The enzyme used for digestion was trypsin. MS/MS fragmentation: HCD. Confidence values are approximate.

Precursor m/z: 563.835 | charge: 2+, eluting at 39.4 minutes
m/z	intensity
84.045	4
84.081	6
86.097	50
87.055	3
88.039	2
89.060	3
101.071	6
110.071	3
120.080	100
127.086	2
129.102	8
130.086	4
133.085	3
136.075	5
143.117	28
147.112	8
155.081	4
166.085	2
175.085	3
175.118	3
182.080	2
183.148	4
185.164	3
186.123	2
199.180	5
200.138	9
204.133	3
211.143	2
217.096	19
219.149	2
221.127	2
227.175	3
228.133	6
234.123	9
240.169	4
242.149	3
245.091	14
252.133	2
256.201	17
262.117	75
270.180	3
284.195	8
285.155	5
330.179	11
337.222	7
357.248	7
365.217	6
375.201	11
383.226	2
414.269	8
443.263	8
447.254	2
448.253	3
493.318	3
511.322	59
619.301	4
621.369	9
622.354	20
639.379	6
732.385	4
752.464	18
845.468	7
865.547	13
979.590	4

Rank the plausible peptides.
FNIIQPGPIK (99%)

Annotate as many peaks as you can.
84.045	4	Q-17 immonium
84.081	6	K-17 immonium
86.097	50	L/I immonium
87.055	3	N immonium
88.039	2	unknown
89.060	3	unknown
101.071	6	Q immonium
110.071	3	unknown
120.080	100	F immonium
127.086	2	PG-28 internal
129.102	8	y1-18
130.086	4	y1-17
133.085	3	unknown
136.075	5	unknown
143.117	28	unknown
147.112	8	y1
155.081	4	PG internal
166.085	2	unknown
175.085	3	unknown
175.118	3	unknown
182.080	2	unknown
183.148	4	PI-28 internal
185.164	3	unknown
186.123	2	unknown
199.180	5	II-28 internal
200.138	9	NI-28 internal
204.133	3	unknown
211.143	2	PI internal
217.096	19	unknown
219.149	2	unknown
221.127	2	unknown
227.175	3	II internal
228.133	6	NI internal
234.123	9	a2
240.169	4	unknown
242.149	3	IQ internal
245.091	14	b2-17
252.133	2	PGP internal
256.201	17	unknown
262.117	75	b2
270.180	3	unknown
284.195	8	unknown
285.155	5	unknown
330.179	11	unknown
337.222	7	unknown
357.248	7	y3
365.217	6	PGPI internal
375.201	11	b3
383.226	2	unknown
414.269	8	y4
443.263	8	unknown
447.254	2	unknown
448.253	3	unknown
493.318	3	unknown
511.322	59	y5
619.301	4	unknown
621.369	9	unknown
622.354	20	y6-17
639.379	6	y6
732.385	4	unknown
752.464	18	y7
845.468	7	unknown
865.547	13	y8
979.590	4	y9

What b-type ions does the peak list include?
b2 and b3.

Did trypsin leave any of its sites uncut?
No missed sites.